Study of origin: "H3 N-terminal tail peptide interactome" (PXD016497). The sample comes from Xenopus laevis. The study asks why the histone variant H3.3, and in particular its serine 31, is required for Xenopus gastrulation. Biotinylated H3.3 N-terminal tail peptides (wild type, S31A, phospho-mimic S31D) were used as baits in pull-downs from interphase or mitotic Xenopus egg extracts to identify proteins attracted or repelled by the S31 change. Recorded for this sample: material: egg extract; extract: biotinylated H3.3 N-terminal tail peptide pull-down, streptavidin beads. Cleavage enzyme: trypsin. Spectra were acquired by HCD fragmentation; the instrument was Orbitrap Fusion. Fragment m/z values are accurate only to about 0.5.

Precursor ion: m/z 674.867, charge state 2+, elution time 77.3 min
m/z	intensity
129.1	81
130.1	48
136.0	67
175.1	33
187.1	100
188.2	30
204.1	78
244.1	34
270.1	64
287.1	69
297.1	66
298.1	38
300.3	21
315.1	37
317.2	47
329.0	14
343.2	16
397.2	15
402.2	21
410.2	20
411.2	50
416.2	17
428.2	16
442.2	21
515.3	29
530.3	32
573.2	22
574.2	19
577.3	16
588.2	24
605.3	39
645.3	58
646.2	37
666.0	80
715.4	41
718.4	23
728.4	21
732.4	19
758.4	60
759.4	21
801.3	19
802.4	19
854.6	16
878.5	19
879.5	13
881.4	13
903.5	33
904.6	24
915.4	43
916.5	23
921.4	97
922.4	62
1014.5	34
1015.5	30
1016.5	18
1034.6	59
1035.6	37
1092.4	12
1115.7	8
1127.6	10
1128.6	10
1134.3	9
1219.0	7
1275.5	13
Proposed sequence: QWIYLDNVIGK
Probability: 0.99
Modifications: none; Calculated monoisotopic mass: 1347.7187 Da; Matched intensity: 56%; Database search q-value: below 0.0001; Order not fixed by the main ion series: Q1-W2, G10-K11
Peak identities: y2 204.1, y3 317.2, y4 416.2, y5 530.3, y6 645.3, y7 758.4, y8 921.4, y9 1034.6, b2 315.1, b3 428.2, y1-H2O 129.1, b2-H2O 297.1, b3-H2O 410.2, b3-NH3 411.2, b4-H2O 573.2, b6-H2O 801.3, b7-H2O 915.4, b8-H2O 1014.5, b9-H2O 1127.6, a2 287.1, p-H2O^2+ 666.0, immonium Y 136.0, y7 M+1 759.4, b7-H2O M+1 916.5, y8 M+1 922.4, y9 M+1 1035.6